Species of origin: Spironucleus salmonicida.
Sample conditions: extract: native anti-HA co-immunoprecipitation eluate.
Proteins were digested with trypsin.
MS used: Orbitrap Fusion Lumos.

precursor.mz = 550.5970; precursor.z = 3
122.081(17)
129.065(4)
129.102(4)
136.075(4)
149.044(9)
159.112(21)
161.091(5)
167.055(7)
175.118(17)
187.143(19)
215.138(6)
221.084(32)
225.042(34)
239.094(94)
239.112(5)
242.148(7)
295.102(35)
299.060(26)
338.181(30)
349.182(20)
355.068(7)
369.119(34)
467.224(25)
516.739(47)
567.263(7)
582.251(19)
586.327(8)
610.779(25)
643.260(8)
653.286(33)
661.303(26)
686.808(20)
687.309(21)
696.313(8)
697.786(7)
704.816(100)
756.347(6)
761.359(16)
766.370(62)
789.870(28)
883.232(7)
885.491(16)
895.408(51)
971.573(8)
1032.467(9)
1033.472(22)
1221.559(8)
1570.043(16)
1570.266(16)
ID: AGLSTSTHELADEYR
Probability correct: 0.99
Modified residues: none
Elemental formula: C69H108N20O27
Mass error: -0.1 ppm
Share of listed intensity explained: 49%
Bonds covered: 14 of 14
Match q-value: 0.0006
Precursor neutral mass: 1648.769 Da
Identified fragments: {"704.816": "y12 2+", "766.370": "y6", "895.408": "y7", "516.739": "y8 2+", "653.286": "y5", "338.181": "y2", "789.870": "y14 2+", "661.303": "y11 2+", "467.224": "y3", "610.779": "y10 2+", "582.251": "y4", "175.118": "y1", "761.359": "y13 2+", "1032.467": "y8", "567.263": "y9 2+", "242.148": "b3", "239.112": "internal-TH", "136.075": "imm. Y", "129.065": "b2"}